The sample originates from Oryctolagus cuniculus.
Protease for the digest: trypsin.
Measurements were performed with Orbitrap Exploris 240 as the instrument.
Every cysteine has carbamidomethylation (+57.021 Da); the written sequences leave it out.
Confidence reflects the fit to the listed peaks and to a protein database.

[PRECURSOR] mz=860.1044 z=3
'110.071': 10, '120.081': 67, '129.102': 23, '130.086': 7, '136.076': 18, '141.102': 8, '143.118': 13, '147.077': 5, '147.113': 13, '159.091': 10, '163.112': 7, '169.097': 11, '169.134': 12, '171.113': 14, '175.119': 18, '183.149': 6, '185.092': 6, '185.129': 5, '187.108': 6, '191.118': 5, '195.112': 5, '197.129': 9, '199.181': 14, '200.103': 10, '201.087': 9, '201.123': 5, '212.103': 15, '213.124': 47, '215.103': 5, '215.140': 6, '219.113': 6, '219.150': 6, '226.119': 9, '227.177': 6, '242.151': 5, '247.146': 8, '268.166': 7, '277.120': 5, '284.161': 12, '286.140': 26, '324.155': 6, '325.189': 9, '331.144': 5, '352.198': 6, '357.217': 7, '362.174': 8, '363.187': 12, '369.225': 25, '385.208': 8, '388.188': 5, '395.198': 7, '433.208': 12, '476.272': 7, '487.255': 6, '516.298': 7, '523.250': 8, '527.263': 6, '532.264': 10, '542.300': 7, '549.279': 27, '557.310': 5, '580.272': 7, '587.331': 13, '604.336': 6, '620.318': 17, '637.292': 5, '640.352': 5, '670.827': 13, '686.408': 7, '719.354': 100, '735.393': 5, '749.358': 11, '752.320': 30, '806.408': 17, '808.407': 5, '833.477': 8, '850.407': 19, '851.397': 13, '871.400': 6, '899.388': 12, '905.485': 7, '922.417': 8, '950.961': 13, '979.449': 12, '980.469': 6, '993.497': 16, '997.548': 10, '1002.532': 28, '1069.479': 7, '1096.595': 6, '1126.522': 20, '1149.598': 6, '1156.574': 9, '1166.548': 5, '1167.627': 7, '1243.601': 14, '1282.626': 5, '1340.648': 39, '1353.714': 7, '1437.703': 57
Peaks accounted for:
175.119	y1
395.198	y3
549.279	y5
620.318	y6
749.358	y7
850.407	y8
979.449	y9
1126.522	y10
1282.626	y12
557.310	b4
997.548	b8
1096.595	b9
1167.627	b10
1353.714	b12
212.103	int(PGG)
226.119	int(APG)
286.140	int(EGV)
433.208	int(EGVF)
120.081	F immonium
136.076	Y immonium
159.091	W immonium
Best candidate: KLEWPLTEVAEGVFETEAPGGYR
Match confidence: fairly confident
Calculated mass: 2577.2751 Da; Mass error: +6.3 ppm; Intensity explained: 26%; Bonds covered: 14 of 22; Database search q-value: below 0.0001; Measured neutral mass: 2577.291 Da; Stretches of unproven order: K1-W4, P5-E8, P19-G20, G21-Y22